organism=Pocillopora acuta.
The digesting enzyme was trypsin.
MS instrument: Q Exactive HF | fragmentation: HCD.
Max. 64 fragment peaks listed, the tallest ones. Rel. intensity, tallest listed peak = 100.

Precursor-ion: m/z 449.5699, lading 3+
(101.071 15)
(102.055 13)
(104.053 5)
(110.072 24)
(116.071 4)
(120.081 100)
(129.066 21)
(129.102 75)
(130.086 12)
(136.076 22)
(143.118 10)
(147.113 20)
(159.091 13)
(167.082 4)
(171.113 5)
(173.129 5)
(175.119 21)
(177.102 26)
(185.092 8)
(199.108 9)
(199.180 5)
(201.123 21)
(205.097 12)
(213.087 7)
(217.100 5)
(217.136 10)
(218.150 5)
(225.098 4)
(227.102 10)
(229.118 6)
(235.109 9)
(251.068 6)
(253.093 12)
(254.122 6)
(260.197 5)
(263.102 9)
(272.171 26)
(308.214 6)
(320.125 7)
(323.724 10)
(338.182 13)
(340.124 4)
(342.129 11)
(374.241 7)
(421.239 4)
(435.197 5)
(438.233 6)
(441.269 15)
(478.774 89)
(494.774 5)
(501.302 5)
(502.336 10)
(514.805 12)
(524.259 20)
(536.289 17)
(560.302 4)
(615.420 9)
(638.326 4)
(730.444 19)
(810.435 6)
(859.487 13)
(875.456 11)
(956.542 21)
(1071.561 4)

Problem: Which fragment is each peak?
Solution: y(1) +K = 147.113; y(2) +L = 260.197; y(3) +N = 374.241; y(4) +K = 502.336; y(5) +I = 615.420; y(5)++ = 308.214; y(6) +D = 730.444; y(7) +E = 859.487; y(8) +P = 956.542; y(8)++ = 478.774; y(9) +D = 1071.561; y(9)++ = 536.289; b(2) +AG = 129.066; y(1)-H2O = 129.102; y(1)-NH3 = 130.086; y(7)-H2O++ = 421.239; a(2) = 101.071; internal-GF-CO = 177.102; internal-DP-CO = 185.092; internal-PE-CO = 199.108; internal-DI-CO = 201.123; internal-GF = 205.097; internal-DP = 213.087; internal-PE = 227.102; internal-DI = 229.118; internal-FD-CO = 235.109; internal-FD = 263.102; internal-GFD = 320.125; internal-DPE = 342.129; Imm-E = 102.055; Imm-F = 120.081

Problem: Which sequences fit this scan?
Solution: AGFDPEDIKNLK
Est. probability: 99%
Competing matches: none found

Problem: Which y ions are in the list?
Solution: y1, y2, y3, y4, y5, y6, y7, y8 and y9.

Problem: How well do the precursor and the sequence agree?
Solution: By calculation the m/z is 449.5699, which means an error of +0.1 ppm.